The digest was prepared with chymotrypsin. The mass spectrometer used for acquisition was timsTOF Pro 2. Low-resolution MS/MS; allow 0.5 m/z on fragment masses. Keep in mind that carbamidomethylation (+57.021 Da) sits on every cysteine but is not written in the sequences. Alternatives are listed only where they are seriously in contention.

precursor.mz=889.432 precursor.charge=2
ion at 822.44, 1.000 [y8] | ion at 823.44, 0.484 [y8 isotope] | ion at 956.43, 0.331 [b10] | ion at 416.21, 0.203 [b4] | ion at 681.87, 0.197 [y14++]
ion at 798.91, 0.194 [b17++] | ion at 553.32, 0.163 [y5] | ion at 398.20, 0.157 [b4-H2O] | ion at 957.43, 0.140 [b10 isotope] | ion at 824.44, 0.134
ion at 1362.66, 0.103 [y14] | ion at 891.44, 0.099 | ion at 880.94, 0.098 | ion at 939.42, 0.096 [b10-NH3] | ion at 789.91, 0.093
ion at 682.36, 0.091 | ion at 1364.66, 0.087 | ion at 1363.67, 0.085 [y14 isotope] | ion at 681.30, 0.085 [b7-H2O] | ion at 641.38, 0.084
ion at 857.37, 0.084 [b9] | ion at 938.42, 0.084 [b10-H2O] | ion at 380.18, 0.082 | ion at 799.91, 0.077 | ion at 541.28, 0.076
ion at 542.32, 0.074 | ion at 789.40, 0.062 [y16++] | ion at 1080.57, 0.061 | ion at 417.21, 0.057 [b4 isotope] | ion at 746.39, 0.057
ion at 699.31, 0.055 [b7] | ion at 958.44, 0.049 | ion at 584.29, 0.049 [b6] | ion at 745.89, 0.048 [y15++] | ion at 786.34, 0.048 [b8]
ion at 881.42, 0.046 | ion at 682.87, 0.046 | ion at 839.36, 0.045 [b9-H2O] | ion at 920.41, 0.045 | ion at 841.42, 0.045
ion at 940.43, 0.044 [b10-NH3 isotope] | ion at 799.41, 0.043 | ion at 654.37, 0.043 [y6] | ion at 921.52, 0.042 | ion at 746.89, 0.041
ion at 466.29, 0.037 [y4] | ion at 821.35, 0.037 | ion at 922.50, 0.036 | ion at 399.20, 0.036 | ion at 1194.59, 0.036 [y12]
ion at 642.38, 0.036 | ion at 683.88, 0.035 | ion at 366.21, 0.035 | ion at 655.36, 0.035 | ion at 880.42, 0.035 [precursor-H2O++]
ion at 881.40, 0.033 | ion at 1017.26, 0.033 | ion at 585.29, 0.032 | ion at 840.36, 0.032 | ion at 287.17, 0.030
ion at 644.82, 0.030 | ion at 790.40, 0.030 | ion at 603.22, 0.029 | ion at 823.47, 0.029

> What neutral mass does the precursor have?
1776.849 Da, obtained as 2 × (m/z − 1.00728).

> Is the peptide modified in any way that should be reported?
Negative.

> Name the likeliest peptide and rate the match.
EASQPADSAVPATSGKVY - 99%

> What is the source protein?
Microtubule-associated protein 1A (MAP1A, P78559), residues 785 to 802.

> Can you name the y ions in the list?
y4, y5, y6, y8, y12, y14, y15 and y16.

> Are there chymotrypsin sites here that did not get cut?
No missed cleavages.

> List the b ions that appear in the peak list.
b4, b6, b7, b8, b9, b10 and b17.